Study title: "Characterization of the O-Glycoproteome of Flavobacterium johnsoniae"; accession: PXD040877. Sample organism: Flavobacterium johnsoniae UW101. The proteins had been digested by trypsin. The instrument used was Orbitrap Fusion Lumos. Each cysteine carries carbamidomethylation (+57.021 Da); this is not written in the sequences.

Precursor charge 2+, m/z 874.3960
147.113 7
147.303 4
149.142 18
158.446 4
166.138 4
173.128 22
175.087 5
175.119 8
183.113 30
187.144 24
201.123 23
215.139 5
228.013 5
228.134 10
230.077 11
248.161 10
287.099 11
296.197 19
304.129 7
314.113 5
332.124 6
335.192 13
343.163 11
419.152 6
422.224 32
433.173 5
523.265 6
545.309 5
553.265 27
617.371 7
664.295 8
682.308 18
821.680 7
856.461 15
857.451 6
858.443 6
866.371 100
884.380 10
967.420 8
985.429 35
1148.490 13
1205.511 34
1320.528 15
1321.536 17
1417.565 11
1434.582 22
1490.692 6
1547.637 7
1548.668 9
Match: VTLNDGYTW[Oxidation]EMSSTK (85%); else VTLNDGYTWEM[Oxidation]SSTK (15%)
PTMs: oxidation on W9
Elemental formula: C75H114N18O28S
Calculated mass: 1746.7771 Da
Explained intensity: 82%
Backbone bonds with an ion: 13 of 14
Protein: Hypothetical lipoprotein (Fjoh_1698, A5FJ83)
Position in protein: 242-256
Protein's organism: Flavobacterium johnsoniae
Observed mass: 1746.777 Da
Stretches of unproven order: V1-T2
Ion assignments, assuming the first:
147.113: y(1)
248.161: y(2)
335.192: y(3)
422.224: y(4)
553.265: y(5)
682.308: y(6)
884.380: y(7)
985.429: y(8)
1148.490: y(9)
1205.511: y(10)
1320.528: y(11)
1434.582: y(12)
201.123: b(2)
664.295: y(6)-H2O
866.371: y(7)-H2O
967.420: y(8)-H2O
1417.565: y(12)-NH3
183.113: b(2)-H2O
296.197: b(3)-H2O
173.128: a(2)
187.144: int. TL-CO
215.139: int. TL
228.134: int. LN
230.077: int. ND
287.099: int. NDG
304.129: int. TW[Oxidation]
314.113: int. W[Oxidation]E-H2O
332.124: int. W[Oxidation]E
343.163: int. LND
433.173: int. TW[Oxidation]E
1321.536: y(11)+i